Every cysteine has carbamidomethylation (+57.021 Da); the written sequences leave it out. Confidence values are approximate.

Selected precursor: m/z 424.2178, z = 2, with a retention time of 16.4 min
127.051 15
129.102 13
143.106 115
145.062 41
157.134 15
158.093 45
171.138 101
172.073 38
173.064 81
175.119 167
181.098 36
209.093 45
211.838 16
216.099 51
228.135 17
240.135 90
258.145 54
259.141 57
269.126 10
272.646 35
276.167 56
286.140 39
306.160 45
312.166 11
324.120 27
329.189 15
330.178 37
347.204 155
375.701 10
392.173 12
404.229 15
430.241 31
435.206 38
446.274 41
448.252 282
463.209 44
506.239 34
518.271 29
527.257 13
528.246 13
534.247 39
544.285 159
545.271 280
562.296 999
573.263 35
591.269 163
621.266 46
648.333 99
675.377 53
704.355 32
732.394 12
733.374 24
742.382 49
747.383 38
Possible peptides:
* DGINTATR, very high, 99%
Modifications: none | Elemental formula: C33H58N12O14 | Precursor mass error: +1.8 ppm | Share of listed intensity explained: 64% | Backbone bonds with an ion: 7 of 7 | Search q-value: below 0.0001 | Protein: 2,3,4,5-tetrahydropyridine-2,6-dicarboxylate N-succinyltransferase (dapD, Q576T5) | Location: 21-28 | Organism: Brucella abortus | Measured neutral mass: 846.421 Da
Fragment annotation:
127.051 15 none
129.102 13 none
143.106 115 none
145.062 41 a2
157.134 15 none
158.093 45 y1-NH3
171.138 101 none
172.073 38 none
173.064 81 none
175.119 167 y1
181.098 36 none
209.093 45 none
211.838 16 none
216.099 51 internal-NT
228.135 17 internal-IN
240.135 90 none
258.145 54 a3
259.141 57 y2-NH3
269.126 10 none
272.646 35 y5-H2O++
276.167 56 y2
286.140 39 b3
306.160 45 none
312.166 11 none
324.120 27 none
329.189 15 none
330.178 37 y3-NH3
347.204 155 y3
375.701 10 none
392.173 12 none
404.229 15 none
430.241 31 y4-H2O
435.206 38 none
446.274 41 none
448.252 282 y4
463.209 44 none
506.239 34 none
518.271 29 none
527.257 13 none
528.246 13 none
534.247 39 none
544.285 159 y5-H2O
545.271 280 y5-NH3
562.296 999 y5
573.263 35 none
591.269 163 none
621.266 46 none
648.333 99 none
675.377 53 y6
704.355 32 none
732.394 12 y7
733.374 24 none
742.382 49 none
747.383 38 none

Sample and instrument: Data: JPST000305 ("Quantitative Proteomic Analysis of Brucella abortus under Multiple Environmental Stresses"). Biological source: Brucella abortus. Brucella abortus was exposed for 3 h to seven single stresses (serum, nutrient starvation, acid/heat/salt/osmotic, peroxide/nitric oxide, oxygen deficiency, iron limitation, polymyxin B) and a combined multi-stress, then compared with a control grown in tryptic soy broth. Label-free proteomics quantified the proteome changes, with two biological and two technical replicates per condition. Protease for the digest: trypsin. The mass spectrometer used for acquisition was Q Exactive.